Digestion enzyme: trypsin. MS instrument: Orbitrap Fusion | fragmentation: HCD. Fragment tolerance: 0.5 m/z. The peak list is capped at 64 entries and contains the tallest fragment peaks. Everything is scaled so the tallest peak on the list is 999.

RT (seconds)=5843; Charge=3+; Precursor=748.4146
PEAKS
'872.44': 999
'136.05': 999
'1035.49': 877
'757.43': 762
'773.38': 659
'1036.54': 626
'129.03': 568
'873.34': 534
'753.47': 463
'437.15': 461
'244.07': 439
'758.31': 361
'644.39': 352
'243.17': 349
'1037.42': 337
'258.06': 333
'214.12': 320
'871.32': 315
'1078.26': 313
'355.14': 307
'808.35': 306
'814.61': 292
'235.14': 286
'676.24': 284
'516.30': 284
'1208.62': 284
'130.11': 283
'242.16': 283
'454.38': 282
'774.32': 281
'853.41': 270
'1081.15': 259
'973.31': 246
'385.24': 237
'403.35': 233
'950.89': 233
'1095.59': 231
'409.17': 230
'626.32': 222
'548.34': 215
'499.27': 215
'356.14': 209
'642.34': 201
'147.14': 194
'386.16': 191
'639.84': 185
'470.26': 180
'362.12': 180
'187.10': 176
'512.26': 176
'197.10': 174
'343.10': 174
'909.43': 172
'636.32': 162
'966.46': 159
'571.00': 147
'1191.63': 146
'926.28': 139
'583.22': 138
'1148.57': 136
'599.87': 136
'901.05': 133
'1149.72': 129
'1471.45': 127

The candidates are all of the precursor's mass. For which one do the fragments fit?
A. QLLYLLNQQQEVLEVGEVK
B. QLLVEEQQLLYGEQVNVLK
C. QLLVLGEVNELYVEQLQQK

The answer is C. Ion matches (b and y): 6 for A, 7 for B and 17 for C.

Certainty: 99%
Peak assignments:
m/z 129.03: y1-H2O
m/z 136.05: imm(Y)
m/z 147.14: y1
m/z 214.12: a2
m/z 242.16: b2
m/z 258.06: y2-NH3
m/z 355.14: b3
m/z 385.24: y3-H2O
m/z 454.38: b4
m/z 499.27: y4-NH3
m/z 516.30: y4
m/z 548.34: b10++
m/z 626.32: y5-H2O
m/z 639.84: y10++
m/z 644.39: y5
m/z 753.47: b7
m/z 773.38: y6
m/z 774.32: y6 isotope
m/z 872.44: y7
m/z 873.34: y7 isotope
m/z 966.46: b9
m/z 1035.49: y8
m/z 1036.54: y8 isotope
m/z 1095.59: b10
m/z 1148.57: y9
m/z 1191.63: b11-NH3
m/z 1208.62: b11